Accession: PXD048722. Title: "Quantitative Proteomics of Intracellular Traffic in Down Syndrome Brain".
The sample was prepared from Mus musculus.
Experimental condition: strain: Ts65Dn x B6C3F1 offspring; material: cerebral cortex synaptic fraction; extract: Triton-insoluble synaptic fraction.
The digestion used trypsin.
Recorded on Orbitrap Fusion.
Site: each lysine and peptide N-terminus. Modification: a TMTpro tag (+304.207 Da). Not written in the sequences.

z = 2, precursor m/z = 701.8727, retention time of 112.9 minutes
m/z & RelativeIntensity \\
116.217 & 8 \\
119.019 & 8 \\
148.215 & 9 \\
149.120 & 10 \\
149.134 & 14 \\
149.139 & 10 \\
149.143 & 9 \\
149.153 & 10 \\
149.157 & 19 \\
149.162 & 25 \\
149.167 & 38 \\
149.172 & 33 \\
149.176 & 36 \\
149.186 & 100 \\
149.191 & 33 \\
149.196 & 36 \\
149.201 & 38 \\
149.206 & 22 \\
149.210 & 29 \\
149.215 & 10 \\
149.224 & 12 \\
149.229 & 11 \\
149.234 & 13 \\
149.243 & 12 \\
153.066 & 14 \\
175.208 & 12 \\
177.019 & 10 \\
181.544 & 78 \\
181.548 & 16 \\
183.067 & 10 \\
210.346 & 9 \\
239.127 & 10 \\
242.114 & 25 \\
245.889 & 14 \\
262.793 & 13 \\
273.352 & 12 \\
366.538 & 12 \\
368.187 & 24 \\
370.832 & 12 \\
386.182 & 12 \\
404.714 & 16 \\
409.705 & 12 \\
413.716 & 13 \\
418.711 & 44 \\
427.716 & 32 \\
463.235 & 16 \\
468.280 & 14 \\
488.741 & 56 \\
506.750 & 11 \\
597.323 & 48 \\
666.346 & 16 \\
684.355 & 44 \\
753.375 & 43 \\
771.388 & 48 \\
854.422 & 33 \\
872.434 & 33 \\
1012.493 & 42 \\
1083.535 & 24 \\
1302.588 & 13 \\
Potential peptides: {"YESSTASALVA": "99%"}
Elemental formula: C55[13C]7H100N12[15N]2O22 | Mass error: -0.3 ppm | Share of listed intensity explained: 25% | Protein: Small ribosomal subunit protein uS15 (Rps13, P62301) | Position in protein: 141-151 | Organism: Mus musculus | Neutral mass: 1401.731 Da | Order not fixed by the main ion series: A6-A11
Assignments:
468.280: b1
597.323: b2
666.346: b3-H2O
684.355: b3
753.375: b4-H2O
771.388: b4
854.422: b5-H2O
872.434: b5
1012.493: b7-H2O
1083.535: b8-H2O